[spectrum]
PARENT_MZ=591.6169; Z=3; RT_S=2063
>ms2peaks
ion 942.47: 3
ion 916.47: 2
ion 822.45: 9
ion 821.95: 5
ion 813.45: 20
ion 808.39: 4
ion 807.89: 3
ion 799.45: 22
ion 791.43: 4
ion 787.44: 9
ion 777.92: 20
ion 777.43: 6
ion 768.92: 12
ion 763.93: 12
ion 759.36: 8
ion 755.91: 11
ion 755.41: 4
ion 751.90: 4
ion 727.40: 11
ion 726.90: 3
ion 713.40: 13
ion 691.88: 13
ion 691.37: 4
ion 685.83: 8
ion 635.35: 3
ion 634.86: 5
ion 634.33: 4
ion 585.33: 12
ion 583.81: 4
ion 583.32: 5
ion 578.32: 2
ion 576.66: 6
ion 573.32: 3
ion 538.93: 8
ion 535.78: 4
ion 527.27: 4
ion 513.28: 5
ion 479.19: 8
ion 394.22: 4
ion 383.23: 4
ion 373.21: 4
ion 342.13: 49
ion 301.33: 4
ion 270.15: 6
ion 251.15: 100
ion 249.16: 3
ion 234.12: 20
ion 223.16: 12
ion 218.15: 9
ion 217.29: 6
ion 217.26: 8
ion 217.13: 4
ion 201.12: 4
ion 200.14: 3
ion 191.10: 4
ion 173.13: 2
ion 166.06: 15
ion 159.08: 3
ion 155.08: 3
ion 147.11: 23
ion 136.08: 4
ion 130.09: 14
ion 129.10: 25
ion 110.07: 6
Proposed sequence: TGPFCVDHEPGRAGTTK [very likely]
Modifications: none; Chemical formula: C75H117N23O25S; Calculated monoisotopic mass: 1771.8312 Da; Matched intensity: 19%; From protein: E3 ubiquitin-protein ligase UBR1 (Ubr1, O70481); Taxon: Mus musculus; Neutral mass: 1771.829 Da; Order taken from the database: T1-G2, C5-D7, H8-E9, P10-T16
Fragment annotation:
147.11 → y1
787.44 → y8
394.22 → y8++
527.27 → y10++
685.83 → y13++
759.36 → y14++
807.89 → y15++
538.93 → y15+++
159.08 → b2
129.10 → y1-H2O
130.09 → y1-NH3
110.07 → imm H
808.39 → y15++ iso1

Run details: Sample species: Mus musculus. The sample: strain: C57BL/10J; extract: SDS lysate, MED FASP LysC and trypsin digest. The protease here was trypsin. Measured on Q Exactive HF (HCD).